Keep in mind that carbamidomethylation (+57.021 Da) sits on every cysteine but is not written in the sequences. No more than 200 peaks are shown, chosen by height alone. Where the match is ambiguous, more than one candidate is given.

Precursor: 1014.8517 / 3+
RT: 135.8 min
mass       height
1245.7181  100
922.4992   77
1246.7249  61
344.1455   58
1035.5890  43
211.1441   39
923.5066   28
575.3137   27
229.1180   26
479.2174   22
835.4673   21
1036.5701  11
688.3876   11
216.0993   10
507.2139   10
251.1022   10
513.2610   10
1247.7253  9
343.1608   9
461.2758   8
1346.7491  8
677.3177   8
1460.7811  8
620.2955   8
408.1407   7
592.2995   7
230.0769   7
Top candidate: VEDYLGIDNLYESANTPLISFLNNSIK
Est. probability: 0.99
Monoisotopic mass: 3041.5233 Da | Share of listed intensity explained: 94% | Cleavages seen: 13 of 26 | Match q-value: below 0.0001 | Observed mass: 3041.533 Da | Order taken from the database: V1-E2, I7-N15, P17-L18, N24-K27
What each peak is:
y11: 1245.7181
y8: 922.4992
y11 M+1: 1246.7249
b3: 344.1455
y9: 1035.5890
int(PL): 211.1441
y8 M+1: 923.5066
y5: 575.3137
b2: 229.1180
a4: 479.2174
y7: 835.4673
y6: 688.3876
int(NT): 216.0993
b4: 507.2139
y11 M+2: 1247.7253
int(IDN): 343.1608
y4: 461.2758
y12: 1346.7491
b6: 677.3177
b5: 620.2955
int(EDY): 408.1407
a5: 592.2995
int(DN): 230.0769

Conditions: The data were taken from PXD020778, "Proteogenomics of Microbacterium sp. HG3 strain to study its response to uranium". Organism(s): Microbacterium sp. Proteins were proteolysed with trypsin. Measurements were performed with Q Exactive HF as the instrument.